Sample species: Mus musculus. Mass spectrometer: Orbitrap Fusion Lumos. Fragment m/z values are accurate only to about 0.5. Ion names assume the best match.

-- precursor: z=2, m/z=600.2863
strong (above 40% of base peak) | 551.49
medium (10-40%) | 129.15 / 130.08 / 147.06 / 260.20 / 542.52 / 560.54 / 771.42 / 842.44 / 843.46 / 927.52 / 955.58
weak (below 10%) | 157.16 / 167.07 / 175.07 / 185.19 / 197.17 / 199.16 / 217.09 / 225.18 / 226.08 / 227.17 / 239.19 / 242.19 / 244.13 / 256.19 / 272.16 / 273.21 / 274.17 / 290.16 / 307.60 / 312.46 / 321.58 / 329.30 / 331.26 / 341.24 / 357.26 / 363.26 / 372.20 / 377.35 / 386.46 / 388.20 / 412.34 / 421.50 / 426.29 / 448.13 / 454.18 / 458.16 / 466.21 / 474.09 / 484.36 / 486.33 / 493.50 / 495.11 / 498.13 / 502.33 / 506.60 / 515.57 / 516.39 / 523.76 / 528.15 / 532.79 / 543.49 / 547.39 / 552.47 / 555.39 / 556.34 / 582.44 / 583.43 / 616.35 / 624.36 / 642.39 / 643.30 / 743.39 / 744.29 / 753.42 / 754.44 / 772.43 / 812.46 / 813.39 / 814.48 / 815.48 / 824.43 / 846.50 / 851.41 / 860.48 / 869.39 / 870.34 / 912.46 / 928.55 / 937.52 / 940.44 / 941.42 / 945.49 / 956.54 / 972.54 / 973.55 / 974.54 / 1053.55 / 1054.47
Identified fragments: 129.15 y1-H2O, 147.06 y1, 239.19 b2-NH3, 242.19 y2-H2O, 256.19 b2, 260.20 y2, 331.26 y3, 486.33 b4, 547.39 y5, 551.49 prec-H3PO4^2, 555.39 b5-H3PO4, 556.34 b5-H3PO4+i, 616.35 y6-H3PO4, 642.39 b6-H3PO4, 771.42 b7-H3PO4, 772.43 b7-H3PO4+i, 842.44 b8-H3PO4, 846.50 y8-H3PO4, 851.41 b7-H2O, 869.39 b7, 870.34 b7+i, 912.46 a8, 940.44 b8, 941.42 b8+i, 955.58 b9-H3PO4, 956.54 b9-H3PO4+i, 1053.55 b9, 1054.47 b9+i
Proposed peptide: VRTES(+79.97)SEALK (0.90); else VRTESS(+79.97)EALK (0.05)
Localization is not certain.
Chemical formula: C46H83N14O21P
Matched intensity: 55%
Organism: Mus musculus
Measured neutral mass: 1198.558 Da
Order taken from the database: V1-R2, T3-E4, S6-E7